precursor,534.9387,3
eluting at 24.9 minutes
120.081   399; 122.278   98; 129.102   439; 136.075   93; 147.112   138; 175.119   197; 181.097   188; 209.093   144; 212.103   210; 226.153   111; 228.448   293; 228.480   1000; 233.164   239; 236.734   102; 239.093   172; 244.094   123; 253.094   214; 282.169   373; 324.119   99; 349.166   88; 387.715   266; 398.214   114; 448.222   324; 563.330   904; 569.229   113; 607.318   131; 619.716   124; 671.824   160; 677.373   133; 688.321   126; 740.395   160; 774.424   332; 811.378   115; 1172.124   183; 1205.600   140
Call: FIHDQTSPNPKYR (very strong)
Modified residues: none; Calculated monoisotopic mass: 1601.7950 Da; Mass error: -0.5 ppm; Explained intensity: 55%; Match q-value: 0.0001; Source protein: Tricarboxylate transport protein, mitochondrial (SLC25A1, P53007); Position in protein: 150-162; Taxon: Homo sapiens; Neutral mass: 1601.794 Da
Matched peaks: F immonium at 120.081 | Y immonium at 136.075 | y1 at 175.119 | internal PN at 212.103 | internal PK at 226.153 | a2 at 233.164 | internal DQ at 244.094 | internal HD at 253.094 | y4^2 at 282.169 | y6^2 at 387.715 | b3 at 398.214 | y11^3 at 448.222 | y4 at 563.330 | y11^2 at 671.824 | y5 at 677.373 | y6 at 774.424 | b7-H2O at 811.378 | y10 at 1205.600

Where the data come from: The sample originates from Homo sapiens. Recorded for this sample: strain: HEK-293T; material: nuclear extract; extract: mNeonGreen-Trap immunoprecipitation. The digestion used trypsin. Spectra from Orbitrap Exploris 480, fragmentation method HCD.